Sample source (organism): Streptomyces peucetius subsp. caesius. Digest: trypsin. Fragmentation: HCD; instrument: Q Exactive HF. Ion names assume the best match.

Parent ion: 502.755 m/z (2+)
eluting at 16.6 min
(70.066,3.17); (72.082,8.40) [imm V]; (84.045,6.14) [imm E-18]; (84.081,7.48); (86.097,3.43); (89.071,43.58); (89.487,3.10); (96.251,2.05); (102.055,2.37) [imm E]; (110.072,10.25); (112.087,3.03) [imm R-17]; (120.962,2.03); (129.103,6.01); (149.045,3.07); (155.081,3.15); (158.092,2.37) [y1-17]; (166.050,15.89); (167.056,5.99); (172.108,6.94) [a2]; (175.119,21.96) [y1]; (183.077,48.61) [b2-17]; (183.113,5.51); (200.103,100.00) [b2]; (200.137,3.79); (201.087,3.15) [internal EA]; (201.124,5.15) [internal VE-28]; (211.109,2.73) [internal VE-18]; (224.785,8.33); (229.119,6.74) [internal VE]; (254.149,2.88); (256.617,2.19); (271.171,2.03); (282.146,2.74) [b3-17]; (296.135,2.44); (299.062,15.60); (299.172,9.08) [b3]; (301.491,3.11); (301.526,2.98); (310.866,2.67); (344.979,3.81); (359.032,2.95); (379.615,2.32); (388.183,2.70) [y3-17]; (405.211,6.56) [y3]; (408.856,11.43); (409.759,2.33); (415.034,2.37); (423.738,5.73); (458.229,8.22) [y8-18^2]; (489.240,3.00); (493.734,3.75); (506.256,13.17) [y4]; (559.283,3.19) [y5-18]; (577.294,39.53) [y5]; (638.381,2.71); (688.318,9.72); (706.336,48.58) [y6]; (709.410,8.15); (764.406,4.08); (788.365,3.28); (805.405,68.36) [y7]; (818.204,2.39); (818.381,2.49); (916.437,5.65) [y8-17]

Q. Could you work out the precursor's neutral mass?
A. Evaluating 2 × (m/z − 1.00728) gives 1003.495 Da.

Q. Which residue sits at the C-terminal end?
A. That is arginine (R).

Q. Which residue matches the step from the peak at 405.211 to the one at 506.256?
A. Spacing 101.045 -> threonine (T), residue mass 101.048.

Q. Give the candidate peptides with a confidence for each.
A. {"AQVEATTER": "high, 99%"}

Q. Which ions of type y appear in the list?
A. y1, y3, y4, y5, y6 and y7.

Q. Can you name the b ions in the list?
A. b2 and b3.